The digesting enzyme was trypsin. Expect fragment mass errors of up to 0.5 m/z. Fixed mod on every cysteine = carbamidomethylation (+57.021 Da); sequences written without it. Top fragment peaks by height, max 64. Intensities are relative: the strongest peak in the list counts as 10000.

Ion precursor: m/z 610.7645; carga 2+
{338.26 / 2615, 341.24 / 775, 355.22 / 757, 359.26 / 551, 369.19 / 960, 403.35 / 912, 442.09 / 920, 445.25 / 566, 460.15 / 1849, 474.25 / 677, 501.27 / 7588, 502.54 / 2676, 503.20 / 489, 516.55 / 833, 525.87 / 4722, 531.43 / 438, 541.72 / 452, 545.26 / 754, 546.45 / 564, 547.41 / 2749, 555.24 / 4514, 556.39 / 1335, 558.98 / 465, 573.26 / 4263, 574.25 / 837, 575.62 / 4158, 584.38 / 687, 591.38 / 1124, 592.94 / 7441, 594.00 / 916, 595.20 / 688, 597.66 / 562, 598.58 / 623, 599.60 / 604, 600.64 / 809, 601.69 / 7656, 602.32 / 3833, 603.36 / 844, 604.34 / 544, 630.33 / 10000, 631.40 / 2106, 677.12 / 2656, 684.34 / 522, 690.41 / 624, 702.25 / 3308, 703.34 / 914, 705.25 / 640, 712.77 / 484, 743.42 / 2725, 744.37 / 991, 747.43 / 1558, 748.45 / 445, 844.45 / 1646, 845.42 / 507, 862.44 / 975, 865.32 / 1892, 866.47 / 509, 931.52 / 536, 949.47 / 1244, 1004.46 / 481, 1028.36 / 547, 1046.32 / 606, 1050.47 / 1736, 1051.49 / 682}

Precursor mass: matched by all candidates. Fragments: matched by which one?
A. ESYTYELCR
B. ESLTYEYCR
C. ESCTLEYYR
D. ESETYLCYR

C, ESCTLEYYR. Matched b and y ions per candidate: 4 for A, 5 for B, 10 for C and 5 for D.

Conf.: 99%
What each peak is: 338.26 [y2]; 501.27 [y3]; 630.33 [y4]; 743.42 [y5]; 844.45 [y6]; 1004.46 [y7]; 591.38 [b5]; 1046.32 [b8]; 359.26 [b3-H2O]; 460.15 [b4-H2O]; 573.26 [b5-H2O]; 702.25 [b6-H2O]; 865.32 [b7-H2O]; 1028.36 [b8-H2O]; 601.69 [precursor-H2O 2+]; 574.25 [b5-H2O isotope]; 631.40 [y4 isotope]; 703.34 [b6-H2O isotope]; 744.37 [y5 isotope]; 845.42 [y6 isotope]; 866.47 [b7-H2O isotope]